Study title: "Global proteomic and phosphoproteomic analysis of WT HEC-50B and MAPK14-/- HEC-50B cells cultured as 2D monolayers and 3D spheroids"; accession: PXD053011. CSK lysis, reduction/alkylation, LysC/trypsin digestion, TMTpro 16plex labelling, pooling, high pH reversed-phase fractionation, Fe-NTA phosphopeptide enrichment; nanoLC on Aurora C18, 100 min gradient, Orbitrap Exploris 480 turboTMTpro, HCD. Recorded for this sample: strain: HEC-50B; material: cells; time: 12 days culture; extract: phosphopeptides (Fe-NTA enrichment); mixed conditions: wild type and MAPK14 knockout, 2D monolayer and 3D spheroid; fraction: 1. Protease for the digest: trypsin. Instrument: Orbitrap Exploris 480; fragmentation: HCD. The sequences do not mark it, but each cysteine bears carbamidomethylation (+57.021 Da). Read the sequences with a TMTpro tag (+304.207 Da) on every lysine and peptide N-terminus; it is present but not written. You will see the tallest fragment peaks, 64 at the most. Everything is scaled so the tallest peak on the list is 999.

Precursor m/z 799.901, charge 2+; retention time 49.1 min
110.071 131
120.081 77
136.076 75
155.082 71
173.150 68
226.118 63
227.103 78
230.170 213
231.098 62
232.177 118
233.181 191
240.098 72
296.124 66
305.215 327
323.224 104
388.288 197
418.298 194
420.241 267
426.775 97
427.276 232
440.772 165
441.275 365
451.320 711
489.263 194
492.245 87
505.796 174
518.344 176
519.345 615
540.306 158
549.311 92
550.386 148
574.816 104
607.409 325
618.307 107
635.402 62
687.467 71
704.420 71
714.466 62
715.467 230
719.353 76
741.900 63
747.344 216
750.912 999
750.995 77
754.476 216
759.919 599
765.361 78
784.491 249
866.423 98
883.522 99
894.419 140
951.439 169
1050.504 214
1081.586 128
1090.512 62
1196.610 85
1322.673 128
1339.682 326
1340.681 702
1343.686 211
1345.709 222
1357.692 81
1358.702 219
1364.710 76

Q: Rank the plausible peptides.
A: DS[Phospho]EEFGVK
Probability correct: 99%

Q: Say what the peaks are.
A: 120.081 (Imm-F), 305.215 (intact tag), 420.241 (b1), 451.320 (y1), 489.263 (b2-H3PO4), 550.386 (y2), 607.409 (y3), 618.307 (b3-H3PO4), 747.344 (b4-H3PO4), 750.912 (prec-H3PO4(2+)), 754.476 (y4), 883.522 (y5), 894.419 (b5-H3PO4), 951.439 (b6-H3PO4), 1050.504 (b7-H3PO4), 1081.586 (y7-H3PO4)

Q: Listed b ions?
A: b1.

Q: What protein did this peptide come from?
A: Tight junction protein ZO-3 (TJP3, O95049), residues 202 to 209.